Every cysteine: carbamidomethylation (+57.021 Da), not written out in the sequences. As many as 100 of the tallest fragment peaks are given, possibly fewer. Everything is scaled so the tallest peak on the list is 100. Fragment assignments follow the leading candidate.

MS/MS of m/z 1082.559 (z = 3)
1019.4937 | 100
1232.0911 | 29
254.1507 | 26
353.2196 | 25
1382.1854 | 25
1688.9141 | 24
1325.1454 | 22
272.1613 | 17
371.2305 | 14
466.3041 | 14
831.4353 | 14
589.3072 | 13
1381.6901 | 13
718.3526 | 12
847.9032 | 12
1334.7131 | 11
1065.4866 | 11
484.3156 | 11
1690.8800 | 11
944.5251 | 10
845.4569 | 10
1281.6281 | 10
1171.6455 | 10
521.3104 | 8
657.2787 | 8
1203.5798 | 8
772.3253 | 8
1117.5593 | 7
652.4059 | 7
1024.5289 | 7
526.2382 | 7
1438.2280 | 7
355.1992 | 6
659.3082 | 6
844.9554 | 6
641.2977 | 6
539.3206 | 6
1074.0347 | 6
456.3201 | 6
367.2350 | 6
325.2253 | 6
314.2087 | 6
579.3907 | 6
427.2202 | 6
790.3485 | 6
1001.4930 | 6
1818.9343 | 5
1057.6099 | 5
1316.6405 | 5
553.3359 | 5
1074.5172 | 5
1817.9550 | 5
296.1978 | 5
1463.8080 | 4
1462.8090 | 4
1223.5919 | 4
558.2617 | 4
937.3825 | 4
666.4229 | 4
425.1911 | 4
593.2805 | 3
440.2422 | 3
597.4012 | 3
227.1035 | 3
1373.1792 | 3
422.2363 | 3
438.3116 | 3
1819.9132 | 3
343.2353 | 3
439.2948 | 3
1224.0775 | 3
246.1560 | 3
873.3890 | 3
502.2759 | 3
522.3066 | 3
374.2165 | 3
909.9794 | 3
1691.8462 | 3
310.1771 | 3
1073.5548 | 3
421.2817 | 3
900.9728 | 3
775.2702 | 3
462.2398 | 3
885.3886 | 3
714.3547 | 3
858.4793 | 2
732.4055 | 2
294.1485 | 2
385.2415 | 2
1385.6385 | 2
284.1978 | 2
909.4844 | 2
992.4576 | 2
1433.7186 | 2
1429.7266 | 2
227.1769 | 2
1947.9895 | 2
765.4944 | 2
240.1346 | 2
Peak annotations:
246.16	y2
374.22	y3
502.28	y4
589.31	y5
718.35	y6
831.44	y7
944.53	y8
1057.61	y9
1171.65	y10
1334.71	y11
1462.81	y12
1688.91	y14
844.96	y14++
1817.96	y15
909.48	y15++
1024.53	y17++
1117.56	y19++
1203.58	y21++
1232.09	y22++
1281.63	y23++
1325.15	y24++
1381.69	y25++
1438.23	y26++
272.16	b3
371.23	b4
484.32	b5
597.40	b6
900.97	y15-NH3++
1316.64	y24-NH3++
1373.18	y25-NH3++
1429.73	y26-NH3++
254.15	b3-H2O
353.22	b4-H2O
466.30	b5-H2O
579.39	b6-H2O
666.42	b7-H2O
765.49	b8-H2O
343.24	a4
456.32	a5
227.10	internal EP
227.18	internal LL
296.20	internal LTV-H2O
314.21	internal LTV
355.20	internal PEK
845.46	y14++ M+1
909.98	y15++ M+1
1382.19	y25++ M+1
1463.81	y12 M+1
Possible sequences:
* GLTVLLSVGGDADTEEPEKYNLLLESQQAR | very strong
Mods: none
Formula: C140H229N37O51
Bond coverage: 22 of 29
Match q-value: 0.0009

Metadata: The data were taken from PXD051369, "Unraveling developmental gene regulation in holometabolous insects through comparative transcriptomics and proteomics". Species of origin: Bombyx mori. Recorded for this sample: material: whole animal; time: pupa, day 3 post-pupation; stage: pupa. Digested with trypsin. Mass spectrometer: Orbitrap Exploris 480. Fragmentation method: HCD.